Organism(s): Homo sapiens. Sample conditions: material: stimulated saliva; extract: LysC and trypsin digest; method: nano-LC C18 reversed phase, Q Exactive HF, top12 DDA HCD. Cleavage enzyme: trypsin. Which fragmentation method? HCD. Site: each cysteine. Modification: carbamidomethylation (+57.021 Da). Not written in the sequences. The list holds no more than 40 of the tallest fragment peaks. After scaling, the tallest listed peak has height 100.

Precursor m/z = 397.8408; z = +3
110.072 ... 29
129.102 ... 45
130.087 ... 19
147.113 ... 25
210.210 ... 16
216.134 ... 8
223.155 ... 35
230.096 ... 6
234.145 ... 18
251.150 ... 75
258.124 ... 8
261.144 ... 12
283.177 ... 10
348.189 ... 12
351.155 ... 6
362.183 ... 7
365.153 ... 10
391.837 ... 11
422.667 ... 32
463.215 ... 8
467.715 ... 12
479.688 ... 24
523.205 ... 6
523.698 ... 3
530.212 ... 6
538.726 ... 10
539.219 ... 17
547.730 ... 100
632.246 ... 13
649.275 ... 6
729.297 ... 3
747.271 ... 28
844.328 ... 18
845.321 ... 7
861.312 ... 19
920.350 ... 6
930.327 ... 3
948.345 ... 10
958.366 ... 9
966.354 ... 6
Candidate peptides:
  PCREGEDNSK | very high, 99%
Modifications: only the fixed ones | Chemical formula: C45H74N16O20S | Precursor mass error: +1.7 ppm | Bonds covered: 7 of 9 | Protein: Desmoglein-3 (DSG3, P32926) | Position in protein: 57-66 | Species: Homo sapiens | Order not shown by the fragments: R3-E4, G5-E6
Marked peaks:
y1: 147.113
y2: 234.145
y3: 348.189
y4: 463.215
y6: 649.275
y8^2: 467.715
y9^2: 547.730
b6: 729.297
b6^2: 365.153
b7: 844.328
b7^2: 422.667
b8: 958.366
b8^2: 479.688
b9^2: 523.205
y1-18: 129.102
y1-17: 130.087
y2-18: 216.134
y6-17: 632.246
y9-18^2: 538.726
y9-17^2: 539.219
a2: 230.096
precursor-18^3: 391.837